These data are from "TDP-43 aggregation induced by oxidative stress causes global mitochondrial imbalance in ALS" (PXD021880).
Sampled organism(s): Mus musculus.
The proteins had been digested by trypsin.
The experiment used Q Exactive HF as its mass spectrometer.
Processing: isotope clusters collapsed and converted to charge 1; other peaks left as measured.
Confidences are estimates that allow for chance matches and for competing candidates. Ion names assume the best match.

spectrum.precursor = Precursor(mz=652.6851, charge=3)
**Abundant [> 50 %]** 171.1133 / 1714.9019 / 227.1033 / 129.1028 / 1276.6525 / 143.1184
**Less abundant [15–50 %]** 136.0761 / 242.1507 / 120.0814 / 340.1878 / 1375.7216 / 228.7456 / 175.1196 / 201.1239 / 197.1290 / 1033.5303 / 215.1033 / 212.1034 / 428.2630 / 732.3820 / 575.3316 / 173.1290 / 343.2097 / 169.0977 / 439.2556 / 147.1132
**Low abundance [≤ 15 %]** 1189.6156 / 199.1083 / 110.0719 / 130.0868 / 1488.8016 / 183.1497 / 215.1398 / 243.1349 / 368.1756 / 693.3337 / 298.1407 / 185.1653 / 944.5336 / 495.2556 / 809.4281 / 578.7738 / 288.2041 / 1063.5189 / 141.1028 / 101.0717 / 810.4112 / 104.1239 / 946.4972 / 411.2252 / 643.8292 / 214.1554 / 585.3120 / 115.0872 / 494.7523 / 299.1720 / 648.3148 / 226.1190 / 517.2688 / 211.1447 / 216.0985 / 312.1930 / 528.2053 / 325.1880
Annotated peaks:
175.1196 y1 +R
288.2041 y2 +L
946.4972 y8
1033.5303 y9 +S
517.2688 y9++
1189.6156 y11 +GV
1276.6525 y12 +S
1375.7216 y13 +V
1488.8016 y14 +I
809.4281 y15++ +E
1714.9019 y16 +P
171.1133 b2 +VA
242.1507 b3 +A
143.1184 a2
214.1554 a3
298.1407 internal-APE
340.1878 internal-PEI
411.2252 internal-APEI
439.2556 internal-PEIV
101.0717 imm Q
Peptide candidates: {"VAAPEIVSGVSGESEQKLR": "99%"}
Modifications: none; Theoretical neutral mass: 1955.0324 Da; Precursor mass error: +0.6 ppm; Backbone bonds with an ion: 11 of 18; From protein: Nuclear valosin-containing protein-like (Nvl, Q9DBY8); Location: 328-346; Measured neutral mass: 1955.033 Da